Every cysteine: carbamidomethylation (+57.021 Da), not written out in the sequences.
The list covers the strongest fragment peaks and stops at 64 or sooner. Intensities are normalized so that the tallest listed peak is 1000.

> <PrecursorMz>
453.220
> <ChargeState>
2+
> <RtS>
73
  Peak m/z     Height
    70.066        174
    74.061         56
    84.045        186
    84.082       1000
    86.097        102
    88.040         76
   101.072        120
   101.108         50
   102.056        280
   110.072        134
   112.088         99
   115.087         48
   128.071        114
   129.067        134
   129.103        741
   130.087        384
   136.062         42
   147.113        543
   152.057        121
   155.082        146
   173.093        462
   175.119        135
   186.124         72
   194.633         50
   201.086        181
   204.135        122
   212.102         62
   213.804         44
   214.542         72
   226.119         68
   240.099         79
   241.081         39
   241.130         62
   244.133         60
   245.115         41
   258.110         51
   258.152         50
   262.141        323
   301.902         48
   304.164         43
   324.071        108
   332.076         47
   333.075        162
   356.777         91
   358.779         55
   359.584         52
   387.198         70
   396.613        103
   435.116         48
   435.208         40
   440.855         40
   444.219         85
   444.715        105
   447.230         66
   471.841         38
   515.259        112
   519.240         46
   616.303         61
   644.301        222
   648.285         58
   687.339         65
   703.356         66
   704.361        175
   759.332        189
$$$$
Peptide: TREGAEDK, probability 0.99
Elemental formula: C35H60N12O16 | Theoretical neutral mass: 904.4250 Da | Matched intensity: 58% | Bonds covered: 6 of 7 | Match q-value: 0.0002 | Protein match: Golgi-resident adenosine 3',5'-bisphosphate 3'-phosphatase (BPNT2, Q9NX62) | Location: 98-105 | Organism: Homo sapiens | Neutral mass: 904.425 Da
Annotation:
y1	147.113
y2	262.141
y5	519.240
y6	648.285
b2	258.152
b3	387.198
b4	444.219
b5	515.259
b6	644.301
b7	759.332
y1-H2O	129.103
y1-NH3	130.087
y2-H2O	244.133
y2-NH3	245.115
b2-NH3	241.130
a1	74.061
a6	616.303
precursor-NH3²⁺	444.715
EGA-H2O internal	240.099
EGA internal	258.110
E-H2O immonium	84.045
K-NH3 immonium	84.082
D immonium	88.040
K immonium	101.108
E immonium	102.056
R-NH3 immonium	112.088

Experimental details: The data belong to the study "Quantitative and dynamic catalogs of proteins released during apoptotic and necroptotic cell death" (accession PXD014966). The sample was sourced from Homo sapiens. Sample details: time: 7 h; method: label-free. Enzyme used for proteolysis: trypsin. The peptide ions were fragmented by HCD.